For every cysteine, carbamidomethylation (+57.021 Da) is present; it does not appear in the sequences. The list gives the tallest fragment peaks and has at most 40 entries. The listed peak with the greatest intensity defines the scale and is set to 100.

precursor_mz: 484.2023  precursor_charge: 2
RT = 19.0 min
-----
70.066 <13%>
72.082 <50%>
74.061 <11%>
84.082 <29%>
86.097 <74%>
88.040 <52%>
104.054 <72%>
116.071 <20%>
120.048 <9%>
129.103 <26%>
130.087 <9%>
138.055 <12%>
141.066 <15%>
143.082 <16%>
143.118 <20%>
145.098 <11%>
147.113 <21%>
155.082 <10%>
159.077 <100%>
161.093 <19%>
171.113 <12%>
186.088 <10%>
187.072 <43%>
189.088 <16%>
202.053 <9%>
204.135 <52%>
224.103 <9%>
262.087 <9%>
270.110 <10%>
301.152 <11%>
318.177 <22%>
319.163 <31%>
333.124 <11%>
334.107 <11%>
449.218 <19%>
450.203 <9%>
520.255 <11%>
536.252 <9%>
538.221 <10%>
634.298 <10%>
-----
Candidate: DAM[Oxidation]NAMNGK
Certainty: high
Calculated monoisotopic mass: 966.3899 Da | Mass error: +0.2 ppm | Share of listed intensity explained: 58% | Bond coverage: 7 of 8 | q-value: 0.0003 | Protein match: Cold inducible RNA binding protein a (cirbpa, A0A671WTP3) | Protein positions: 61-69
Annotation: 159.077 a2, 104.054 M immonium, 204.135 y2, 88.040 a1, 187.072 b2, 84.082 K-NH3 immonium, 129.103 y1-H2O, 318.177 y3, 147.113 y1, 449.218 y4, 520.255 y5, 301.152 y3-NH3, 333.124 AM[Oxidation]N internal, 334.107 b3, 270.110 b3-CH4SO, 634.298 y6, 186.088 NA internal, 130.087 y1-NH3, 262.087 M[Oxidation]N internal

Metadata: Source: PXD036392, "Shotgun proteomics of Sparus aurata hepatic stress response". The sample originates from Sparus aurata. The proteins underwent trypsin digestion. The mass spectrometer used for acquisition was Q Exactive.